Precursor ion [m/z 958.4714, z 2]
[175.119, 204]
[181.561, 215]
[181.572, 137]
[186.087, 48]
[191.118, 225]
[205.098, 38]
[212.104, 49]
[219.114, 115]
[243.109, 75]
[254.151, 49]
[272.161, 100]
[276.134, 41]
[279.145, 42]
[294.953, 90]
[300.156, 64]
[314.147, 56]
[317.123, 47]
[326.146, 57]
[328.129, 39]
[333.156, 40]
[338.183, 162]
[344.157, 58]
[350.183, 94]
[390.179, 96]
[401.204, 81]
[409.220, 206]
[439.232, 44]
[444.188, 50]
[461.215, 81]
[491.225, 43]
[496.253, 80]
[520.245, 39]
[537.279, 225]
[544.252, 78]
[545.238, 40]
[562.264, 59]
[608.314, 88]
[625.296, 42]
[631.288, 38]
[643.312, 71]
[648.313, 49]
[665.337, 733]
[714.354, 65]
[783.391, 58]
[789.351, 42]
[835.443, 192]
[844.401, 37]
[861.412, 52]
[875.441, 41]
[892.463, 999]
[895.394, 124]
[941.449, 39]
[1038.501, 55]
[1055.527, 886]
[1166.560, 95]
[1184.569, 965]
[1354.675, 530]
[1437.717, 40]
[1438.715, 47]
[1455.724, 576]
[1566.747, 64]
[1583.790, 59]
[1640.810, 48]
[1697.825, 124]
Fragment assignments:
y1 +R 175.119
y2 +Y 338.183
y3 +A 409.220
y4 +Q 537.279
y5 +A 608.314
y6 +G 665.337
y7 +K(+42.01) 835.443
y8 +G 892.463
y9 +Y 1055.527
y10 +E 1184.569
y11 +K(+42.01) 1354.675
y12 +T 1455.724
y13 +Q 1583.790
y14 +G 1640.810
y15 +G 1697.825
b2 +AF 219.114
b3 +G 276.134
b4 +G 333.156
b5 +Q 461.215
b6 +T 562.264
b8 +K(+42.01)E 861.412
y6-NH3 648.313
y8-NH3 875.441
y9-NH3 1038.501
y10-H2O 1166.560
y12-H2O 1437.717
y13-NH3 1566.747
y13-H2O++ 783.391
b5-NH3 444.188
b6-H2O 544.252
b6-NH3 545.238
b7-H2O 714.354
a2 191.118
GQ internal 186.087
FG internal 205.098
GGQ internal 243.109
TK(+42.01)-H2O internal 254.151
TK(+42.01) internal 272.161
K(+42.01)E internal 300.156
GGQT internal 344.157
FGGQ internal 390.179
TK(+42.01)E internal 401.204
y12-H2O M+1 1438.715
Ranking: {"AFGGQTK(+42.01)EYGK(+42.01)GAQAYR": 0.90}
Modifications: acetylation on K7 and acetylation on K11 | Chemical formula: C85H126N24O27 | Calculated mass: 1914.9224 Da | Explained intensity: 85% | Bonds covered: 15 of 16 | Protein match: Succinate dehydrogenase [ubiquinone] flavoprotein subunit, mitochondrial (SDH1, Q00711) | Location: 163-179 | Organism: Saccharomyces cerevisiae | Order not fixed by the main ion series: A1-F2

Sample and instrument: This sample is of Saccharomyces cerevisiae origin. Bead-beating lysis, reduction/alkylation, LysC digestion (or Sulfo-NHS acetylation plus trypsin for Lys variants), C18 stage-tip desalting; C18 nanoLC 95-min gradient, Orbitrap Eclipse data-dependent HCD MS/MS. Recorded for this sample: material: cells; medium: medium lacking leucine and uracil. Cleavage enzyme: trypsin. The measurements used Orbitrap Eclipse as the mass spectrometer and HCD for fragmentation.